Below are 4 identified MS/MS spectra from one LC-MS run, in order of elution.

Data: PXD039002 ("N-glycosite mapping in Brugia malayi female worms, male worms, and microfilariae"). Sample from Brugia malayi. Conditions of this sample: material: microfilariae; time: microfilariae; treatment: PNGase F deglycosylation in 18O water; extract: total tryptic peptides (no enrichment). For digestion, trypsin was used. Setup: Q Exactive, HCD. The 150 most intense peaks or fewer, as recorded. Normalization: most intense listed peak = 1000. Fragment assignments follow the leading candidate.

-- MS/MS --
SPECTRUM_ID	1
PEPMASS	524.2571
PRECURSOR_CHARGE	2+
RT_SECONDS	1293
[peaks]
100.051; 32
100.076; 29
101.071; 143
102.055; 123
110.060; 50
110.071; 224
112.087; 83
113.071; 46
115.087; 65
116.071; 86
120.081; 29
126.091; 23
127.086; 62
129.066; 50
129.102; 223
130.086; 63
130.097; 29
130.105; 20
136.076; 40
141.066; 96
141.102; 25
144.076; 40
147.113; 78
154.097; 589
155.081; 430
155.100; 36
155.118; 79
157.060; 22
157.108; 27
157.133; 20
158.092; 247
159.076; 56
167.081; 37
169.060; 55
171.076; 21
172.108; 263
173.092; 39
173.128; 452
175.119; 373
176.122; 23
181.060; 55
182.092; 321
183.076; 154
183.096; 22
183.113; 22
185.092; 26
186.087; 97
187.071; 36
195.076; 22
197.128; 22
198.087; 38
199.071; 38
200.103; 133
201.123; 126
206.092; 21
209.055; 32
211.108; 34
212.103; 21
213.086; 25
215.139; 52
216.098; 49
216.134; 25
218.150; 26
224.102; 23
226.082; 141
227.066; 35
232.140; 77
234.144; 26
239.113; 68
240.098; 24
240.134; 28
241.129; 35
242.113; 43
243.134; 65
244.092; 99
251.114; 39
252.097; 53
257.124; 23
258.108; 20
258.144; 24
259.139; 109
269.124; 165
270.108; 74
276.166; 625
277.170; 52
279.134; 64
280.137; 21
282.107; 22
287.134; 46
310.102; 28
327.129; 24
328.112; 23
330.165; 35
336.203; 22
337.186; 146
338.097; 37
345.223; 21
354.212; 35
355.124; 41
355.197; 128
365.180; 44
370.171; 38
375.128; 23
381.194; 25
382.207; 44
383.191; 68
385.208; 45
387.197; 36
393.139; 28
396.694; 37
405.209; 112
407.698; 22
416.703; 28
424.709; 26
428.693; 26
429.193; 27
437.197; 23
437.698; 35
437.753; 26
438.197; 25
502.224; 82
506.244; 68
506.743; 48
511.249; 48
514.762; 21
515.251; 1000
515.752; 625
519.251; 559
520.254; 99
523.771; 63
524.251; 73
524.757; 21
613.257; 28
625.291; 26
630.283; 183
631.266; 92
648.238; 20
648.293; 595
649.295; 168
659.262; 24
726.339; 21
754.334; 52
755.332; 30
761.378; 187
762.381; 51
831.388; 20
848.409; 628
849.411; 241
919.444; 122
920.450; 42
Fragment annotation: [(515.251, "precursor-H2O^2"), (848.409, "y7"), (276.166, "y2"), (515.752, "precursor-H2O^2 13C"), (648.293, "y5"), (519.251, "y4"), (173.128, "int. SL-CO"), (175.119, "y1"), (182.092, "b2-H2O"), (172.108, "a2"), (158.092, "y1-NH3"), (849.411, "y7 13C"), (761.378, "y6"), (630.283, "y5-H2O"), (649.295, "y5 13C"), (269.124, "b3-H2O"), (183.076, "b2-NH3"), (101.071, "a1"), (226.082, "int. EN-H2O"), (200.103, "b2"), (201.123, "int. SL"), (102.055, "immonium E"), (919.444, "y8"), (405.209, "y3"), (259.139, "a3"), (244.092, "int. EN"), (520.254, "y4 13C"), (141.066, "int. AS-H2O"), (631.266, "y5-NH3"), (112.087, "immonium R-NH3"), (502.224, "y4-NH3"), (270.108, "b3-NH3"), (383.191, "b4-NH3"), (243.134, "int. LE"), (159.076, "int. AS"), (215.139, "int. LE-CO"), (277.170, "y2 13C"), (754.334, "b7-H2O"), (762.381, "y6 13C"), (216.098, "int. EN-CO"), (511.249, "b5-H2O"), (287.134, "b3"), (382.207, "b4-H2O"), (920.450, "y8 13C"), (387.197, "y3-H2O"), (330.165, "int. SLE"), (755.332, "b7-H2O 13C"), (157.108, "y1-H2O"), (424.709, "y7^2"), (625.291, "b6-H2O"), (381.194, "y6^2"), (176.122, "y1 13C"), (183.113, "int. SL-H2O"), (183.096, "b2-H2O 13C"), (831.388, "y7-NH3")]
Plausible peptides:
- QASLENETR	high, 99%
Mass error: +0.4 ppm | Share of listed intensity explained: 65%

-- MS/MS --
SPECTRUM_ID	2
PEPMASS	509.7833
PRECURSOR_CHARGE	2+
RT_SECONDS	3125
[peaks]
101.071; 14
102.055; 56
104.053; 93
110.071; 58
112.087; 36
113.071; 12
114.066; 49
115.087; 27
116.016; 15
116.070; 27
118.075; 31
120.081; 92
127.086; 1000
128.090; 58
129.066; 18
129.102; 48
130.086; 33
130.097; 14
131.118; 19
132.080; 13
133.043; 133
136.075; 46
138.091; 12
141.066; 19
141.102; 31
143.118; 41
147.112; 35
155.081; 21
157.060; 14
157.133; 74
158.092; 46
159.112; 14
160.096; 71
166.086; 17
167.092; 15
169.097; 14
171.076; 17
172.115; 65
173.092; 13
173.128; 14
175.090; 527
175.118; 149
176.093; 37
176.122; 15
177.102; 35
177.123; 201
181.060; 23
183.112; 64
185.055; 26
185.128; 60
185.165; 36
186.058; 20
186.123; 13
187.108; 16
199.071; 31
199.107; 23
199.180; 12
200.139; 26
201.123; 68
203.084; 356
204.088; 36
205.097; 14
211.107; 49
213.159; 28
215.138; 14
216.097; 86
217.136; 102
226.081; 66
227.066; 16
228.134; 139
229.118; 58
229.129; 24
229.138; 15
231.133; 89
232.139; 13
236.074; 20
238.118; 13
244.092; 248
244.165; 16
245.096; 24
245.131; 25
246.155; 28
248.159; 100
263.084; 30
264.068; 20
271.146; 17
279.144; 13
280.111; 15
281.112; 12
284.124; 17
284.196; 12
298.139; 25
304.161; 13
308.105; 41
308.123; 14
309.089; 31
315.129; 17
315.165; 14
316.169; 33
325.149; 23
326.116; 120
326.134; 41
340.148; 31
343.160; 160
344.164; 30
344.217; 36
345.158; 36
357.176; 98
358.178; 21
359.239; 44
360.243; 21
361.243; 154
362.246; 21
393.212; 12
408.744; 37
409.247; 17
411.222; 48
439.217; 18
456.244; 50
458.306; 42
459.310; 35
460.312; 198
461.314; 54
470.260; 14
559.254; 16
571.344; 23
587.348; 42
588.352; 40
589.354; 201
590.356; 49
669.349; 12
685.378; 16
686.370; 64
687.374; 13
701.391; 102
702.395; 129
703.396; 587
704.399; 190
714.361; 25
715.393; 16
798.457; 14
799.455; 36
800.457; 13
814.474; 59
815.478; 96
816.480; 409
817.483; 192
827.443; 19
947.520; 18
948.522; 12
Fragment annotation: [(703.396, "y6 13C2"), (175.090, "a2"), (816.480, "y7 13C2"), (203.084, "b2"), (589.354, "y5 13C2"), (817.483, "y7 13C3"), (704.399, "y6 13C3"), (175.118, "y1"), (702.395, "y6 13C"), (701.391, "y6"), (815.478, "y7 13C"), (104.053, "immonium M"), (814.474, "y7"), (102.055, "immonium E"), (590.356, "y5 13C3"), (158.092, "y1-NH3"), (359.239, "y3"), (458.306, "y4"), (587.348, "y5"), (588.352, "y5 13C"), (176.093, "a2 13C"), (204.088, "b2 13C"), (112.087, "immonium R-NH3"), (316.169, "b3"), (246.155, "y2"), (229.129, "y2-NH3"), (360.243, "y3 13C"), (559.254, "b5"), (176.122, "y1 13C")]
Plausible peptides:
- AMINEVIAR picked at isotope +2	fairly high, 95%
Share of listed intensity explained: 39%

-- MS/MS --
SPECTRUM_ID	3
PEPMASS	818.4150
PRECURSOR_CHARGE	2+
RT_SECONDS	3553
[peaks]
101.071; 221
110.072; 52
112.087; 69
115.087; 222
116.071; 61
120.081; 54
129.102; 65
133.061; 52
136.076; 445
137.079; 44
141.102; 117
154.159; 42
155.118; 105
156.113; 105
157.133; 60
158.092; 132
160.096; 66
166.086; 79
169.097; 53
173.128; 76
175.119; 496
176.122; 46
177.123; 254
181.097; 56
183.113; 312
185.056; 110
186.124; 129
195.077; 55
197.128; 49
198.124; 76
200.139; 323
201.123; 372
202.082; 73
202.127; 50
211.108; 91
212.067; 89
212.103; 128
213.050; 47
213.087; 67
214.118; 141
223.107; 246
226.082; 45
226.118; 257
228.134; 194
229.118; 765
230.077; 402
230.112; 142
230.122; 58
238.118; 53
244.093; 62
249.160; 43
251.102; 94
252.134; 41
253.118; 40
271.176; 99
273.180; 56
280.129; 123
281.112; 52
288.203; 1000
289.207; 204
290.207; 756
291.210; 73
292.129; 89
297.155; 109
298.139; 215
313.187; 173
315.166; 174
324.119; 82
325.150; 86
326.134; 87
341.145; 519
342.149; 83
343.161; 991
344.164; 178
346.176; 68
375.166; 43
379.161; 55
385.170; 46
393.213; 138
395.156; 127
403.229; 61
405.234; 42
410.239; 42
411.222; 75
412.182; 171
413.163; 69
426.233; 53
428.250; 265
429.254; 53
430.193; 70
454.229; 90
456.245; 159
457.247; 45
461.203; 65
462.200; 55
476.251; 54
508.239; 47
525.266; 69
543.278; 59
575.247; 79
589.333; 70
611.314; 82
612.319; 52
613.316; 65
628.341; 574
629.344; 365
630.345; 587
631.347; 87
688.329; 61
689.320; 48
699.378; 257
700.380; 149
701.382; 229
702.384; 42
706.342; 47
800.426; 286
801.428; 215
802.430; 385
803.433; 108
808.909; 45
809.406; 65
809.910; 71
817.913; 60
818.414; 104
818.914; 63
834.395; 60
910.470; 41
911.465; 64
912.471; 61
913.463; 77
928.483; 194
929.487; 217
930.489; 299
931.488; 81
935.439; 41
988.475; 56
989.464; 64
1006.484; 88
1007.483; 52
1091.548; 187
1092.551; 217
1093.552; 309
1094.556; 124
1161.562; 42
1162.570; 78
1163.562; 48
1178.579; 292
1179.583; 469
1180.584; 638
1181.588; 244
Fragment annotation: [(288.203, "y2"), (343.161, "b3"), (229.118, "b2"), (1180.584, "y10 13C2"), (630.345, "y5 13C2"), (628.341, "y5"), (341.145, "int. PQD"), (175.119, "y1"), (1179.583, "y10 13C"), (136.076, "immonium Y"), (802.430, "y7 13C2"), (201.123, "a2"), (629.344, "y5 13C"), (1093.552, "y9 13C2"), (930.489, "y8 13C2"), (1178.579, "y10"), (800.426, "y7"), (428.250, "a4"), (699.378, "y6"), (1181.588, "y10 13C3"), (701.382, "y6 13C2"), (101.071, "immonium Q"), (1092.551, "y9 13C"), (929.487, "y8 13C"), (801.428, "y7 13C"), (289.207, "y2 13C"), (928.483, "y8"), (1091.548, "y9"), (344.164, "b3 13C"), (315.166, "a3"), (412.182, "int. APQD"), (456.245, "b4"), (700.380, "y6 13C"), (158.092, "y1-NH3"), (1094.556, "y9 13C3"), (297.155, "int. APQ"), (803.433, "y7 13C3"), (271.176, "y2-NH3"), (211.108, "b2-H2O"), (454.229, "int. PQDL"), (1006.484, "b9"), (631.347, "y5 13C3"), (326.134, "b3-NH3"), (325.150, "b3-H2O"), (342.149, "int. PQD 13C"), (611.314, "y5-NH3"), (931.488, "y8 13C3"), (1162.570, "y10-NH3 13C"), (430.193, "int. DNIS"), (112.087, "immonium R-NH3"), (525.266, "b5-H2O"), (613.316, "y5-NH3 13C2"), (989.464, "b9-NH3"), (911.465, "y8-NH3"), (403.229, "y3"), (688.329, "b6-H2O"), (912.471, "y8-NH3 13C"), (834.395, "b7"), (543.278, "b5"), (230.122, "b2 13C"), (988.475, "b9-H2O"), (379.161, "int. SYQ"), (429.254, "a4 13C"), (612.319, "y5-NH3 13C"), (1007.483, "b9 13C"), (202.127, "a2 13C"), (689.320, "b6-NH3"), (706.342, "b6"), (176.122, "y1 13C"), (457.247, "b4 13C"), (137.079, "immonium Y 13C"), (702.384, "y6 13C3"), (1161.562, "y10-NH3"), (935.439, "b8"), (910.470, "y8-H2O")]
Plausible peptides:
- IDNISYQTAPQDLR picked at isotope +2	high, 99%
Share of listed intensity explained: 65% | Protein's organism: Brugia malayi

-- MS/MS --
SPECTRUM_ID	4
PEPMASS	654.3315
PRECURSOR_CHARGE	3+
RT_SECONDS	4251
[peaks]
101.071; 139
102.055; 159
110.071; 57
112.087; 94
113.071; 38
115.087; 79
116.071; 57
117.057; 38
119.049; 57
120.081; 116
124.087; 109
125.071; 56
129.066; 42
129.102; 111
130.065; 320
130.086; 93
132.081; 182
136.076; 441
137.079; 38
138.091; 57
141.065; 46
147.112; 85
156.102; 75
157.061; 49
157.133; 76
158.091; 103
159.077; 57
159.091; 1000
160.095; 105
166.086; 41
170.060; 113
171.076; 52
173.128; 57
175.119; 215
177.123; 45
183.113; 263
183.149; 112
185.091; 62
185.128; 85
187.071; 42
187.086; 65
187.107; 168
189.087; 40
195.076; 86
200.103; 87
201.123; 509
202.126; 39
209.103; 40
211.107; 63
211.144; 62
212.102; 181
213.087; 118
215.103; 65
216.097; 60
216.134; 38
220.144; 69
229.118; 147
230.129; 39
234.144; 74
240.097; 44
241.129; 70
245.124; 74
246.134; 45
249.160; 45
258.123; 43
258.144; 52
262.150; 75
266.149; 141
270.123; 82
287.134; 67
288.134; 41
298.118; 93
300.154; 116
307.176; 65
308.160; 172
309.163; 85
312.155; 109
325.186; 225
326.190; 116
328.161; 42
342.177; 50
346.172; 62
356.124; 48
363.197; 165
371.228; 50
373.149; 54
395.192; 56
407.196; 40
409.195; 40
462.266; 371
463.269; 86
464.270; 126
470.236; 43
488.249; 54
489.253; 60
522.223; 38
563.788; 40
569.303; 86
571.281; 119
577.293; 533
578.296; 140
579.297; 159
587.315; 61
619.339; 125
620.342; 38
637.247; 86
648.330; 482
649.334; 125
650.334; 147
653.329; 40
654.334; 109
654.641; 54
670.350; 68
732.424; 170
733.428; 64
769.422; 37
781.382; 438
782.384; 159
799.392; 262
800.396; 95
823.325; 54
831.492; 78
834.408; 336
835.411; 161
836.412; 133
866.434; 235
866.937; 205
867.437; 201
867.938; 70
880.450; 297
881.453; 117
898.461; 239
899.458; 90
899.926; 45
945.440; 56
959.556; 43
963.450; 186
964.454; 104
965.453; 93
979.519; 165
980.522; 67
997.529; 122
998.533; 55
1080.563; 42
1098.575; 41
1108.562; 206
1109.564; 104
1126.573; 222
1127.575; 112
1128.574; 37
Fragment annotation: [(159.091, "immonium W"), (577.293, "y5"), (201.123, "a2"), (648.330, "y6"), (781.382, "b7-H2O"), (462.266, "y4"), (834.408, "y7"), (880.450, "b8-H2O"), (799.392, "b7"), (898.461, "b8"), (866.434, "y15^2"), (1126.573, "b10"), (175.119, "y1"), (1108.562, "b10-H2O"), (866.937, "y15^2 13C"), (867.437, "y15^2 13C2"), (963.450, "y8"), (187.107, "int. DV-CO"), (363.197, "y3"), (979.519, "b9-H2O"), (835.411, "y7 13C"), (782.384, "b7-H2O 13C"), (102.055, "a1"), (229.118, "b2"), (578.296, "y5 13C"), (836.412, "y7 13C2"), (649.334, "y6 13C"), (997.529, "b9"), (213.087, "int. PD"), (881.453, "b8-H2O 13C"), (1127.575, "b10 13C"), (312.155, "b3-H2O"), (160.095, "immonium W 13C"), (1109.564, "b10-H2O 13C"), (964.454, "y8 13C"), (158.091, "y1-NH3"), (800.396, "b7 13C"), (112.087, "immonium R-NH3"), (965.453, "y8 13C2"), (899.458, "b8 13C"), (463.269, "y4 13C"), (569.303, "b5-H2O"), (262.150, "y2"), (245.124, "y2-NH3"), (867.938, "y15^2 13C3"), (980.522, "b9-H2O 13C"), (215.103, "int. DV"), (211.107, "b2-H2O"), (346.172, "y3-NH3"), (185.091, "int. PD-CO"), (587.315, "b5"), (159.077, "int. AD-CO"), (945.440, "y8-H2O"), (998.533, "b9 13C"), (373.149, "int. WAD"), (171.076, "int. TS-H2O"), (470.236, "int. TRPD"), (258.123, "int. WA"), (187.071, "int. AD"), (1098.575, "a10"), (563.788, "b10^2"), (409.195, "y7-NH3^2"), (189.087, "int. TS"), (230.129, "int. WA-CO"), (202.126, "a2 13C"), (1128.574, "b10 13C2")]
Plausible peptides:
- EVTTRPDVVEWADVTSR picked at isotope +1	high, 99%
Share of listed intensity explained: 58%